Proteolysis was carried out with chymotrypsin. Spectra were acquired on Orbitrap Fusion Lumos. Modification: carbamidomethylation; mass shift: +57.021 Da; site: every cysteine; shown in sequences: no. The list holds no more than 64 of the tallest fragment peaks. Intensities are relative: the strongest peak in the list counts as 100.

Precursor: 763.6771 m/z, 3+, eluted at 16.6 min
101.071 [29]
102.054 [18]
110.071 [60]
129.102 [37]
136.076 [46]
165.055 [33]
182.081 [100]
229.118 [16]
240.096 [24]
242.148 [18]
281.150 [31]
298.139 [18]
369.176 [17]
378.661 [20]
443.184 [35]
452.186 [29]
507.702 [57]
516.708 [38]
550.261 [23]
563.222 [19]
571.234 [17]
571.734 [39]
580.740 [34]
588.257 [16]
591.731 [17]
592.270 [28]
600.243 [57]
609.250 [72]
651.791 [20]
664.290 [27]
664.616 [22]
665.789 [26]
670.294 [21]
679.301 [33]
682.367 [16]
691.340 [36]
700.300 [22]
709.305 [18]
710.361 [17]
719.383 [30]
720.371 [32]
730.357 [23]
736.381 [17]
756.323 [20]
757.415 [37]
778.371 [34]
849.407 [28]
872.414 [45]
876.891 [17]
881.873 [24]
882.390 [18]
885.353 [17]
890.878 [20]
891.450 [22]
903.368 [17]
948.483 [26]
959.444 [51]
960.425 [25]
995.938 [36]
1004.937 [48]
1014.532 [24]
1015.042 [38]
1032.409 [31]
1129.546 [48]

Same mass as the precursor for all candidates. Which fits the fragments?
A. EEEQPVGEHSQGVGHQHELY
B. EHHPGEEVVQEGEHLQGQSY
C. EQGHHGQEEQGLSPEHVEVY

The answer is C.

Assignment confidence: 99%
Marked peaks: 101.071 = imm. Q; 102.054 = a_1+; 110.071 = imm. H; 136.076 = imm. Y; 182.081 = y_1+; 229.118 = int VE; 240.096 = b_2-H2O+; 281.150 = y_2+; 378.661 = b_7-H2O++; 443.184 = b_8-H2O++; 452.186 = b_4+; 507.702 = b_9-H2O++; 516.708 = b_9++; 571.234 = b_5-H2O+; 571.734 = b_10-H2O++; 580.740 = b_10++; 592.270 = int PEHVE; 600.243 = b_11-H2O++; 609.250 = b_11++; 665.789 = b_12++; 691.340 = int PEHVEV; 700.300 = b_13-H2O++; 709.305 = b_13++; 872.414 = y_7+; 881.873 = b_16-H2O++; 885.353 = b_8-H2O+; 890.878 = b_16++; 903.368 = b_8+; 959.444 = y_8+; 995.938 = b_18-H2O++; 1004.937 = b_18++; 1032.409 = b_9+; 1129.546 = y_10+